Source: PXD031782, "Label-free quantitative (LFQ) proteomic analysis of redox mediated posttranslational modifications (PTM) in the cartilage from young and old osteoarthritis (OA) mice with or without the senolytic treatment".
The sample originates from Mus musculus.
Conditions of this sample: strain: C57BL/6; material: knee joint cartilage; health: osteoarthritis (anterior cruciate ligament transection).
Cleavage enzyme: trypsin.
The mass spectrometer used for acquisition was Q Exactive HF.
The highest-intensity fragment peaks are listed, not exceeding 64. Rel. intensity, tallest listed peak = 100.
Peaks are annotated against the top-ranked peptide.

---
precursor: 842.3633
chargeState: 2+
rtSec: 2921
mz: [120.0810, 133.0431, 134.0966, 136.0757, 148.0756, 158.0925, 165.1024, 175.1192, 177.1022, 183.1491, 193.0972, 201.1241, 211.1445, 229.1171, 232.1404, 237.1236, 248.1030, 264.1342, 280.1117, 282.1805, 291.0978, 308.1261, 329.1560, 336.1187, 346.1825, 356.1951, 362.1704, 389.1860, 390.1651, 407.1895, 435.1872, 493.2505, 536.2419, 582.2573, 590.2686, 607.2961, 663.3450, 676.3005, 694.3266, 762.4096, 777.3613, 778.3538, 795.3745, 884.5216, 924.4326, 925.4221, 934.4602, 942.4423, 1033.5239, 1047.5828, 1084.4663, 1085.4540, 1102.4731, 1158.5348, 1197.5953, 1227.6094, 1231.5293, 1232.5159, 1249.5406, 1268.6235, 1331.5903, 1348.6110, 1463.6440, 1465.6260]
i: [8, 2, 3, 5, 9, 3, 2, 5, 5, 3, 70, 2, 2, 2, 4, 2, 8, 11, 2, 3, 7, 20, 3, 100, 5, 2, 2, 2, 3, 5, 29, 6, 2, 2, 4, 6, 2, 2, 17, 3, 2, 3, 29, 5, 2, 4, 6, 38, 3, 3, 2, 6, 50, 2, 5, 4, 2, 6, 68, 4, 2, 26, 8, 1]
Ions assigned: 175.12 -> y1 +R, 232.14 -> y2 +G, 346.18 -> y3 +N, 493.25 -> y4 +F, 607.30 -> y5 +N, 694.33 -> y6 +S, 795.37 -> y7 +T, 942.44 -> y8 +F, 1102.47 -> y9 +C(cam), 1249.54 -> y10 +F, 1348.61 -> y11 +V, 1463.64 -> y12 +D, 336.12 -> b2 +(cam)-YD, 435.19 -> b3 +V, 582.26 -> b4 +F, 158.09 -> y1-NH3, 329.16 -> y3-NH3, 590.27 -> y5-NH3, 777.36 -> y7-H2O, 778.35 -> y7-NH3, 389.19 -> y7-H2O²⁺, 924.43 -> y8-H2O, 925.42 -> y8-NH3, 1084.47 -> y9-H2O, 1085.45 -> y9-NH3, 1231.53 -> y10-H2O, 1232.52 -> y10-NH3, 1331.59 -> y11-NH3, 193.10 -> a1, 308.13 -> a2, 407.19 -> a3, 362.17 -> int(DVF), 120.08 -> Imm-F, 133.04 -> Imm-C(cam), 136.08 -> Imm-Y
Ranked matches: {"(cam)-YDVFC(cam)FTSNFNGR": "probable, 90%"}
Modifications: carbamidomethylation on the N-terminus and carbamidomethylation on C5
Chemical formula: C75H102N20O23S
Calculated mass: 1682.7147 Da
Cleavages seen: 12 of 12
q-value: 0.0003
Protein match: Hyaluronan and proteoglycan link protein 1 (Hapln1, Q9QUP5)
Position in protein: 250-262
Species: Mus musculus
Measured neutral mass: 1682.712 Da
Residues whose order the peaks leave open: none